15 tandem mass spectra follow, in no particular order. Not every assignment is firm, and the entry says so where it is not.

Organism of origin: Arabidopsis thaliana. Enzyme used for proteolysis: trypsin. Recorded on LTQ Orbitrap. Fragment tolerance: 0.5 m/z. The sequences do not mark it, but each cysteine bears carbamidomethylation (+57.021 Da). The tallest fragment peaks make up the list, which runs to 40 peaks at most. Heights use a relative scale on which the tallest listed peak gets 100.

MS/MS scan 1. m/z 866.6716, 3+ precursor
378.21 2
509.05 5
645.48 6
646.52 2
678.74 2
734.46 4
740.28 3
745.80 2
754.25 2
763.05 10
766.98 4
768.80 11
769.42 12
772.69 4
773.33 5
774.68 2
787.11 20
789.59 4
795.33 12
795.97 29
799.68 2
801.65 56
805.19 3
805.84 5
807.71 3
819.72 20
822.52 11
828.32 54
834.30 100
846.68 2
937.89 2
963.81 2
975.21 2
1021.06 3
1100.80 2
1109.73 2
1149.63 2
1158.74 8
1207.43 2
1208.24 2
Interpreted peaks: 378.21 y4+ | 645.48 y7+ +PAV | 773.33 y8+ +K | 509.05 y10++ +NE | 1021.06 y18++ | 1100.80 y20-H3PO4++ | 1158.74 y21-H3PO4++ | 740.28 b7-H3PO4+ | 834.30 parent-H3PO4+++ | 646.52 y7+ isotope
Possible peptides:
1. AIDEES[Phospho]LHTS[Phospho]S[Phospho]GDNEKPAVSSGK (confidence 0.45)
2. AIDEES[Phospho]LHT[Phospho]SS[Phospho]GDNEKPAVSSGK (confidence 0.20)
3. AIDEES[Phospho]LHT[Phospho]S[Phospho]SGDNEKPAVSSGK (confidence 0.20)
4. something unlisted (confidence 0.15)
Localization is not certain.

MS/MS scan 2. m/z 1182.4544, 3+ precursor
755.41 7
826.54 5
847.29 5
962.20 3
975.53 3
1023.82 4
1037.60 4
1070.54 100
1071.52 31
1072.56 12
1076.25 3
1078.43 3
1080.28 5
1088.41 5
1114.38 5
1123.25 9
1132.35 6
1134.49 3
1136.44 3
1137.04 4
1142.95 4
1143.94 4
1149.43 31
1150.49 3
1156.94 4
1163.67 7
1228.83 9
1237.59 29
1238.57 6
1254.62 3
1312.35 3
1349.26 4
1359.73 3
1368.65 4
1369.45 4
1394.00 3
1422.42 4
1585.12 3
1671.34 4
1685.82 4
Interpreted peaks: 755.41 y5+ | 826.54 y6+ +A | 1070.54 y8+ +PF | 1254.62 y10+ +AL | 847.29 b8+ | 962.20 b9+ +D | 1023.82 b18++ | 1088.41 b19++ +E | 1685.82 b29++ | 1142.95 y19-H3PO4++ | 1132.35 b21-H3PO4++ | 1228.83 b22-H2O++ | 1237.59 b23-H3PO4++ or y10-NH3+ | 1149.43 parent-H3PO4+++ | 1071.52 y8+ isotope
Possible peptides:
1. AMGVEDEDDEADKDS[Phospho]DEDEN[Deamidated]ALPFACFICR at M+1 (confidence 0.80)
2. AMGVEDEDDEADKDS[Phospho]DEDENALPFACFICR at M+2 (confidence 0.10)
The 1 Da shift has two readings: isotope or deamidation.

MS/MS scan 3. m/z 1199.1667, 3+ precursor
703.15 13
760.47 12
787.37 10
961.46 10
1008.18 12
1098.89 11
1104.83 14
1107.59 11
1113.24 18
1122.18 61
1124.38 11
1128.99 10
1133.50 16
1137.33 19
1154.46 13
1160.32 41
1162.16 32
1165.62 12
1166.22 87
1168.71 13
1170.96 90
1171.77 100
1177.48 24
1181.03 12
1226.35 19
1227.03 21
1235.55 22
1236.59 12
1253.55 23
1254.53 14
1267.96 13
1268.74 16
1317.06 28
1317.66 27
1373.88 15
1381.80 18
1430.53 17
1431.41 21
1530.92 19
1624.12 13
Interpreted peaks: 787.37 y7+ | 1008.18 y18++ | 1170.96 y21++ +PND | 1317.06 y23++ +YE | 1373.88 y24++ +L | 1430.53 y25++ +N | 1530.92 y27++ +SI | 1624.12 y29++ +GE | 1137.33 y30+++ +Y | 961.46 b9+ | 1124.38 b10+ +Y | 1253.55 b11+ +E | 1267.96 y23-H3PO4++ | 1381.80 y25-H3PO4++ | 1107.59 b10-NH3+ | 760.47 y8-H3PO4+ or y15-H3PO4++ | 1122.18 y21-H3PO4++ or y20++ | 1235.55 y22++ or b11-H2O+ | 1166.22 parent-H3PO4+++ | 1254.53 b11+ isotope
Possible peptides:
1. ALYGESINLYEPNDS[Phospho]TENVDDSTKAS[Phospho]TGETGR at M+2 (confidence 0.15)
2. ALYGESINLYEPNDSTENVDDS[Phospho]TKAS[Phospho]TGETGR at M+2 (confidence 0.10)
3. ALYGESINLYEPNDS[Phospho]TENVDDSTKASTGET[Phospho]GR at M+2 (confidence 0.10)
4. ALYGESINLYEPNDS[Phospho]TENVDDSTKAST[Phospho]GETGR at M+2 (confidence 0.05)
5. something unlisted (confidence 0.60)
Localization is not certain.

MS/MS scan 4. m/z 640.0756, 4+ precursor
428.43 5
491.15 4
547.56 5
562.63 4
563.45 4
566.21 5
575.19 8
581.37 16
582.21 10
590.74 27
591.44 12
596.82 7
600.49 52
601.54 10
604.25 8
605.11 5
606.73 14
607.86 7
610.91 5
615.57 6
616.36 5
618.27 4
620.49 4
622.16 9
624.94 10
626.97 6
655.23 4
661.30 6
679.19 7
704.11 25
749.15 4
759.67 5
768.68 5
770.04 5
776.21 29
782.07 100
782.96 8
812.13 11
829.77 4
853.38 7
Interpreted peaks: 704.11 y13++ | 812.13 y15++ +SE | 782.07 y22+++ | 624.94 b12++
Possible peptides:
1. LVPHTVASQSEVDVAS[Phospho]PVSEKAPK at M+2 (confidence 0.55)
2. LVPHTVASQSEVDVASPVS[Phospho]EKAPK at M+2 (confidence 0.05)
3. something unlisted (confidence 0.40)
Localization is not certain.

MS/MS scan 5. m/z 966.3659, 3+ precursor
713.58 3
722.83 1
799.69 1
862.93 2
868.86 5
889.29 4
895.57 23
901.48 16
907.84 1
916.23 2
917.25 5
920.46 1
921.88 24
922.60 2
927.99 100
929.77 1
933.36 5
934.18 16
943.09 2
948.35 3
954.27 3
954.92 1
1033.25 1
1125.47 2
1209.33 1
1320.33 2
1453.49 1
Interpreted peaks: -
Possible peptides: not identified

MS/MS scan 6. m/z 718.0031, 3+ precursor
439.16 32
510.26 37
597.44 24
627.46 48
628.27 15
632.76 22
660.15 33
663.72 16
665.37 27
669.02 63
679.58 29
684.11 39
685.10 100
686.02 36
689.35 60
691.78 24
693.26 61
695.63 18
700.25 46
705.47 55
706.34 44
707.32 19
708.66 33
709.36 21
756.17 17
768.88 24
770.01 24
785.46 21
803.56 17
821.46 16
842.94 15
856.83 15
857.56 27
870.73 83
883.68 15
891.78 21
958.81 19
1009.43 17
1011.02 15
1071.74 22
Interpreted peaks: 439.16 y3+ +S[Phospho]PR | 510.26 y4+ +A | 597.44 y5+ +S | 1009.43 y10+ | 684.11 y13++ +IED | 785.46 b7+ | 856.83 b17++ | 768.88 b15-H2O++ | 891.78 b18-H3PO4++ | 627.46 y12++ or y6-H3PO4+ | 821.46 b16++ or y7-NH3+ | 685.10 parent-H3PO4+++
Possible peptides:
1. EDDKALLIEDGGGLQSAS[Phospho]PR at M+1 (confidence 0.50)
2. something unlisted (confidence 0.50)

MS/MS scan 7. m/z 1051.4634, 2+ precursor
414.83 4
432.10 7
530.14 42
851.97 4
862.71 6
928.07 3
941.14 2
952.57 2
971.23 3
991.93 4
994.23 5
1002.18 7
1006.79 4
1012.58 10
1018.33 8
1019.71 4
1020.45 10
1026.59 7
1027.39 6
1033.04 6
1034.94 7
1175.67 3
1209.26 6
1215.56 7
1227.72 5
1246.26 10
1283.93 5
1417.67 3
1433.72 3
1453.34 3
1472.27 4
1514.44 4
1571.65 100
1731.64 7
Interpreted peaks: 530.14 y4+ | 1514.44 y14+ | 1215.56 b11+ | 1571.65 b15+ | 1731.64 b16+ +C | 432.10 y4-H3PO4+
Possible peptides:
1. VQPYVVSLAEEDAAVCPS[Phospho]S at M+1 (confidence 0.40)
2. VQPYVVSLAEEDAAVCPSS[Phospho] at M+1 (confidence 0.30)
3. something unlisted (confidence 0.30)
Localization is not certain.

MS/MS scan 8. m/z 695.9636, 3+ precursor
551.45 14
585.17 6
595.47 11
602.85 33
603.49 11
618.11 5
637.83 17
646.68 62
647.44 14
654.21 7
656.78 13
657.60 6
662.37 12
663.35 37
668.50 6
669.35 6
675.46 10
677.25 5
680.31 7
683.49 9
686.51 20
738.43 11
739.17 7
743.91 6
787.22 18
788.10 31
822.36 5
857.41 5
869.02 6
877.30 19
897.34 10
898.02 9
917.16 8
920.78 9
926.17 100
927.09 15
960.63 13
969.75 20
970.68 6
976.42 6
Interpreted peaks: 551.45 y5+ | 822.36 y8+ +VGD | 602.85 y11++ +PRE | 686.51 y12++ +S[Phospho] | 743.91 y13++ +D | 926.17 y17++ | 969.75 y18++ +S | 646.68 y18+++ | 738.43 y14-H3PO4++ | 857.41 b17-H3PO4++ | 787.22 y14++ or b15-H2O++ | 897.34 y16++ or b17-H2O++ | 663.35 parent-H3PO4+++
Possible peptides:
1. FSGGYSDS[Phospho]PREVGDGYGVR at M+1 (confidence 0.85)
2. FSGGYS[Phospho]DSPREVGDGYGVR at M+1 (confidence 0.15)
Localization is not certain.

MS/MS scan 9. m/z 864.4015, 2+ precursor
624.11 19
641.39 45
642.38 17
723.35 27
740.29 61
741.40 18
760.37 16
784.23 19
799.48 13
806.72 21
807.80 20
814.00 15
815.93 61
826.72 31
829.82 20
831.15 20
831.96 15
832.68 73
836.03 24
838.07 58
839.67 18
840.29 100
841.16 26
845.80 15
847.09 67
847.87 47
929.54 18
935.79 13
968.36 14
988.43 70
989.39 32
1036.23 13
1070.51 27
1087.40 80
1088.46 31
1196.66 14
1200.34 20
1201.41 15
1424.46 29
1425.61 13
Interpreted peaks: 760.37 y7+ | 988.43 y9+ +NN | 1087.40 y10+ +V | 1200.34 y11+ +I | 641.39 b6+ | 740.29 b7+ +V | 968.36 b9+ +NN | 1196.66 b11+ +NN | 1424.46 b13+ +DL | 624.11 b6-NH3+ | 723.35 b7-NH3+ | 642.38 b6+ isotope | 741.40 b7+ isotope | 989.39 y9+ isotope | 1088.46 y10+ isotope | 1201.41 y11+ isotope | 1425.61 b13+ isotope
Possible peptides:
1. NN[Deamidated]INAIVNNNNDLGNN (confidence 0.40)
2. NNIN[Deamidated]AIVNNNNDLGNN (confidence 0.40)
3. N[Deamidated]NINAIVNNNNDLGNN (confidence 0.05)
4. something unlisted (confidence 0.15)
Localization is not certain.

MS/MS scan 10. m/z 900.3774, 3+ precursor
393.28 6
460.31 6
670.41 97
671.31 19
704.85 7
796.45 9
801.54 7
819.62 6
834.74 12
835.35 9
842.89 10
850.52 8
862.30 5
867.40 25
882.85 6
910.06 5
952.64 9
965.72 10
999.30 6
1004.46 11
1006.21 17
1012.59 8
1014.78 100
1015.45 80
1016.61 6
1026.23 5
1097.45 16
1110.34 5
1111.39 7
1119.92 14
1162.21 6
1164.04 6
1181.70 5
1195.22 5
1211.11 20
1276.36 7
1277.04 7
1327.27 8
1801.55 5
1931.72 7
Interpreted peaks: 460.31 y4+ | 670.41 y6+ +PI | 1012.59 y9+ +DNI | 801.54 y14++ | 796.45 b7+ | 1026.23 b9+ +DD | 1097.45 b10+ +A | 1327.27 b12+ +DD | 1801.55 b16+ | 1014.78 b18++ +NI | 1119.92 b20++ +PI | 1276.36 b23++ +SIL | 999.30 b10-H3PO4+ | 834.74 b15-H2O++ | 965.72 b18-H3PO4++ | 1211.11 b22-H2O++ | 867.40 parent-H3PO4+++ | 671.31 y6+ isotope
Possible peptides:
1. VIAS[Phospho]DDDDDADDDDEDNIPISILK at M+1 (confidence 0.90)

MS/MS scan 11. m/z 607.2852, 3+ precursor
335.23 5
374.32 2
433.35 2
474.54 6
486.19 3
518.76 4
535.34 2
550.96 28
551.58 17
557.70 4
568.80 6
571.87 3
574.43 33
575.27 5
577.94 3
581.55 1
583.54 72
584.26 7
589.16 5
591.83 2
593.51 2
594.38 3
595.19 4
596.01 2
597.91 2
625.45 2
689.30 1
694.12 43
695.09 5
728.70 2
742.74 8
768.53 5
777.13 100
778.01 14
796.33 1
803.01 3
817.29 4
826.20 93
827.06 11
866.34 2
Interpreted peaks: 374.32 y6++ | 474.54 y8++ +AE | 694.12 y12++ | 826.20 y14++ +PS[Phospho] | 583.54 y15+++ +P | 335.23 b4-H3PO4+ | 550.96 y14+++ or y15-H3PO4+++ | 777.13 y14-H3PO4++ or y13++ | 574.43 parent-H3PO4+++
Possible peptides:
1. APPS[Phospho]PLNDAESLSERR at M+1 (confidence 0.70)
2. something unlisted (confidence 0.30)

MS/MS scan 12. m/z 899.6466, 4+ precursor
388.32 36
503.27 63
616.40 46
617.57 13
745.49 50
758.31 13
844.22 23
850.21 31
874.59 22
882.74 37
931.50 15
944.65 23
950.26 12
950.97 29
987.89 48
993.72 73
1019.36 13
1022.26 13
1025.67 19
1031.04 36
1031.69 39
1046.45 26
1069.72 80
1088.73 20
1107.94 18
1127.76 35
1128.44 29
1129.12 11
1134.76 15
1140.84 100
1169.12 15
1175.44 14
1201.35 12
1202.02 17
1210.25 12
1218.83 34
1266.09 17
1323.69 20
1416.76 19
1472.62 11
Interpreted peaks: 388.32 y4+ | 503.27 y5+ +D | 616.40 y6+ +I | 745.49 y7+ +E | 874.59 y8+ +E | 931.50 y9+ +G | 1046.45 y10+ +D | 1175.44 y11+ +E | 758.31 b20+++ | 1210.25 b21++ +F | 993.72 b26+++ | 1069.72 b28+++ +ID | 1088.73 b29+++ +G | 1140.84 b31+++ +GV | 1127.76 b20-H2O++ | 1201.35 b21-H2O++ | 850.21 b15++ or b22+++ | 1107.94 b31-H3PO4+++ or b30+++ | 617.57 y6+ isotope
Possible peptides:
1. QSS[Phospho]MAPEKIPEPSVHSEEEVFEDGEEIDGGVR at M+2 (confidence 0.30)
2. QS[Phospho]SMAPEKIPEPSVHSEEEVFEDGEEIDGGVR at M+2 (confidence 0.30)
3. QSSMAPEKIPEPS[Phospho]VHSEEEVFEDGEEIDGGVR at M+2 (confidence 0.20)
4. QSSMAPEKIPEPSVHS[Phospho]EEEVFEDGEEIDGGVR at M+2 (confidence 0.10)
Localization is not certain.

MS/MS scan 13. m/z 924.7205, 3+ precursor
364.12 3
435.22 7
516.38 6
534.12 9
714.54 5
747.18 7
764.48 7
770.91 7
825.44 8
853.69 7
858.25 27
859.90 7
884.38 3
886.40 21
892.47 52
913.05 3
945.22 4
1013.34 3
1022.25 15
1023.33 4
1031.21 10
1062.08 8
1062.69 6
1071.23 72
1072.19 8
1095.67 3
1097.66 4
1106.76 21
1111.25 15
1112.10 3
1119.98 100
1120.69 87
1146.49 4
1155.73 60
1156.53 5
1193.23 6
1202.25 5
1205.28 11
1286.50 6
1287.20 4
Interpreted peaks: 764.48 y13++ | 1119.98 y19++ | 747.18 y19+++ | 1155.73 y20++ +A | 1205.28 y21++ +V | 1286.50 y22++ +Y | 858.25 y22+++ | 364.12 b3+ +VTY | 534.12 b5+ +VA | 884.38 b8+ +PPR | 1031.21 b18++ | 1095.67 b19++ +E | 1106.76 y20-H3PO4++ | 1146.49 y20-H2O++ | 516.38 b5-H2O+ | 1202.25 b22-H3PO4++ | 435.22 a4+ | 1071.23 y18++ or y19-H3PO4++ | 1111.25 y19-H2O++ or y19-NH3++ | 892.47 parent-H3PO4+++
Possible peptides:
1. VTYVAPPRPPS[Phospho]PVHEGS[Phospho]EEGSS[Phospho]PR (confidence 0.55)
2. VTYVAPPRPPS[Phospho]PVHEGSEEGS[Phospho]S[Phospho]PR (confidence 0.15)
3. VTYVAPPRPPS[Phospho]PVHEGS[Phospho]EEGS[Phospho]SPR (confidence 0.10)
4. something unlisted (confidence 0.20)
Localization is not certain.

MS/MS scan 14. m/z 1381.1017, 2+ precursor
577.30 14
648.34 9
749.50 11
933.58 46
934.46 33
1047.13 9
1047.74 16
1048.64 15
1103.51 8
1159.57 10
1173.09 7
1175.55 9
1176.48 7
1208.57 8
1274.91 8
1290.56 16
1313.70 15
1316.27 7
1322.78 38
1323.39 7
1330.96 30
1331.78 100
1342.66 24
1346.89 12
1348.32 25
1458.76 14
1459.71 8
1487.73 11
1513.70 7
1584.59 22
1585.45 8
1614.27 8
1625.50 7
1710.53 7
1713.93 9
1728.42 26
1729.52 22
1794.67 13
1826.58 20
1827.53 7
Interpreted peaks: 577.30 y5+ | 648.34 y6+ +A | 749.50 y7+ +T | 933.58 y9+ +PS | 1208.57 y22++ | 1584.59 b15+ | 1794.67 y17-H2O+ | 1290.56 b13-H3PO4+ | 1159.57 y11-NH3+ or y22-H3PO4++ | 1331.78 parent-H3PO4++ | 934.46 y9+ isotope | 1585.45 b15+ isotope
Possible peptides:
1. SDAALFTLEEGS[Phospho]SPVQN[Deamidated]PSTAAEDSR at M+1 (confidence 0.60)
2. SDAALFTLEEGS[Phospho]SPVQ[Deamidated]NPSTAAEDSR at M+1 (confidence 0.20)
3. something unlisted (confidence 0.20)

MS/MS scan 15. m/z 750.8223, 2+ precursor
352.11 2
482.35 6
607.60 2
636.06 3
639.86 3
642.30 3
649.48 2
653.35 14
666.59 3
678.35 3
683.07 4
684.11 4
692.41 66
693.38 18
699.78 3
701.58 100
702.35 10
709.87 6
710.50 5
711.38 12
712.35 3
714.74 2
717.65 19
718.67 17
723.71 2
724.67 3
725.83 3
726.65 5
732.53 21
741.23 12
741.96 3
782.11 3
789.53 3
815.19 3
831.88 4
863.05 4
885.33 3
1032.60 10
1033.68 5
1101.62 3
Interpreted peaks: 482.35 y3+ +FCR | 692.41 y5+ +PI | 1032.60 y8+ +PNE | 636.06 y10++ +AS[Phospho] | 1101.62 y9-H3PO4+ | 710.50 b8-H3PO4+ | 701.58 parent-H3PO4++ | 741.23 parent-H2O++ | 693.38 y5+ isotope | 1033.68 y8+ isotope
Possible peptides:
1. AGTAS[Phospho]PNEPIFCR at M+1 (confidence 0.60)
2. something unlisted (confidence 0.40)